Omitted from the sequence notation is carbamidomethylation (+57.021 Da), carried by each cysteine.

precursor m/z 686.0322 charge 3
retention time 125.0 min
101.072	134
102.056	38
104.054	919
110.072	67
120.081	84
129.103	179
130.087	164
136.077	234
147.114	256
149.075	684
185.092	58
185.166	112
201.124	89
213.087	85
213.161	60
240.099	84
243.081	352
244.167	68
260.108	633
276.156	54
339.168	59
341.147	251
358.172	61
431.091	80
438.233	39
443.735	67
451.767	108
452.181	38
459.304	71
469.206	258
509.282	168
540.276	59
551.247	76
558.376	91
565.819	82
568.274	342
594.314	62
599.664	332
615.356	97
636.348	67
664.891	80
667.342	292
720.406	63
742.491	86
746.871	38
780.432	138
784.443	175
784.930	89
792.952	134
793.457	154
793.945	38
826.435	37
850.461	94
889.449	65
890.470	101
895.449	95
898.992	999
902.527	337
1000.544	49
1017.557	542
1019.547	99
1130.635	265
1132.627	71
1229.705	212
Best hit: MQPDQQVVIN[+0.9840]CAIVRGVK (prob. 99%)
Formula: C87H150N26O27S2 | Precursor mass error: +6.9 ppm | Backbone bonds with an ion: 12 of 17 | Residues whose order the peaks leave open: M1-Q2, A12-I13, R15-V17
Annotation: y16++ 898.992; M immonium 104.054; b2 260.108; y9 1017.557; b2-NH3 243.081; int(PDQQV) 568.274; y8 902.527; y16+++ 599.664; int(PDQQVV) 667.342; y10 1130.635; int(QPDQ) 469.206; y1 147.114; int(QPD) 341.147; y11 1229.705; y1-H2O 129.103; y14-NH3++ 784.443; y9++ 509.282; y1-NH3 130.087; y14++ isotope 793.457; y14++ 792.952; Q immonium 101.072; int(VI-CO) 185.166; y8++ 451.767; y16-NH3++ 890.470; y11++ 615.356; y15++ 850.461; y5 558.376; y7 742.491; int(PD) 213.087; y10++ 565.819; y12++ 664.891; y4 459.304; y13-NH3++ 720.406; int(VI) 213.161; int(PD-CO) 185.092

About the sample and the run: Source organism: Homo sapiens. Conditions of this sample: material: colorectal tissue, microdissected cells (FFPE); clinical group: adenoma. Protein digestion was performed with trypsin. Ions fragmented via HCD.